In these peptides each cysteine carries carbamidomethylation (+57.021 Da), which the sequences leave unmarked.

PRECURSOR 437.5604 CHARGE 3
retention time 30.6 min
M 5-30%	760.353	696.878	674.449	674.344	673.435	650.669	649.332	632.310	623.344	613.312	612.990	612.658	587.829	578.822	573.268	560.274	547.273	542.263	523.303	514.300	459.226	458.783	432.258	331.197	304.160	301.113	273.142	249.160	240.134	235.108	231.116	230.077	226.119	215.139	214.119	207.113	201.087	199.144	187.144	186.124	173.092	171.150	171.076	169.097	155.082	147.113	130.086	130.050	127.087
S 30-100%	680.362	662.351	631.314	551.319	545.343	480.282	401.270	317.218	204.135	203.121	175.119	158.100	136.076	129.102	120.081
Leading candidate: (ac)-M(ox)KEIAEAYLGK
ID confidence: 0.99
Could also be: -
Modified residues: acetylation on the N-terminus and oxidation on M1 | Molecular formula: C58H95N13O19S | Precursor mass error: +0.4 ppm | Share of listed intensity explained: 46% | Protein: Heat shock cognate 71 kDa protein (HSPA8, P11142) | Residues: 127-137
Peak annotations: {"129.10": "y1-H2O", "130.09": "y1-NH3", "136.08": "Imm-Y", "147.11": "y1", "186.12": "y2-H2O", "204.14": "y2", "317.22": "y3", "480.28": "y4", "542.26": "b4-H2O", "551.32": "y5", "560.27": "b4", "631.31": "b5", "662.35": "y6-H2O", "680.36": "y6", "760.35": "b6"}

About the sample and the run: The specimen is from Homo sapiens. The peptides result from digestion with trypsin. Peptides were fragmented with HCD.